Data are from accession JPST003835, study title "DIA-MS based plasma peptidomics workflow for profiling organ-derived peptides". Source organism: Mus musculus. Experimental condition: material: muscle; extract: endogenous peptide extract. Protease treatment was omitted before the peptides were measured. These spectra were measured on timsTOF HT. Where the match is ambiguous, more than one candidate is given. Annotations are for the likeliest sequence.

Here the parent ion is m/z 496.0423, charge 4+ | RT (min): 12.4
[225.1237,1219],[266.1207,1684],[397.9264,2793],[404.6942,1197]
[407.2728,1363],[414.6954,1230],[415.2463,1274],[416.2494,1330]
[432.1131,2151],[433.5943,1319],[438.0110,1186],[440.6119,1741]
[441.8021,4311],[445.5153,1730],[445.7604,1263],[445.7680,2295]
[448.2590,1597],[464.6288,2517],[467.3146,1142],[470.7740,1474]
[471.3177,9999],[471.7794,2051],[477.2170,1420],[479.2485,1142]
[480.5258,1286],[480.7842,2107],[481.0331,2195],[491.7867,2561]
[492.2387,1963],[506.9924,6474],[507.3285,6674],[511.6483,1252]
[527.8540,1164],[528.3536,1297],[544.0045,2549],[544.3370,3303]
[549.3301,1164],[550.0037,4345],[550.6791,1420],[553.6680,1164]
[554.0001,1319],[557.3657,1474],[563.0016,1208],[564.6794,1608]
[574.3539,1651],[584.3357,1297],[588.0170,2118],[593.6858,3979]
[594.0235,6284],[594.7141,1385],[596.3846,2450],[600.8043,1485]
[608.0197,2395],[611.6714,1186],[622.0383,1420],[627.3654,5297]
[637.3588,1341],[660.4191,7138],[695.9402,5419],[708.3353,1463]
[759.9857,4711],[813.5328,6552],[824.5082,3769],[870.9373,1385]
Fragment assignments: y8+ (813.5328) | y8++ (407.2728) | y9++ +K (471.3177) | y10++ +L (527.8540) | y11++ +H (596.3846) | y11+++ (397.9264) | y13++ +GA (660.4191) | y13+++ (440.6119) | y14++ +A (695.9402) | y15++ +K (759.9857) | y15+++ (506.9924) | y16++ +E (824.5082) | y16+++ (550.0037) | y17+++ +M (593.6858) | y17++++ (445.5153) | y18+++ +T (627.3654) | p-NH3++++ (491.7867) | y17++++ isotope (445.7680) | y15+++ isotope (507.3285) | y10++ isotope (528.3536) | y17+++ isotope (594.0235)
Proposed peptide: TTMEKAGAHLKGGAKRVII
How sure: near certain, 99%
Mods: none | Chemical formula: C86H153N27O24S | Calculated monoisotopic mass: 1980.1302 Da | Precursor error: +5.0 ppm | Matched intensity: 55% | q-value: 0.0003 | Measured neutral mass: 1980.140 Da | Order not shown by the fragments: G7-A8, G12-I19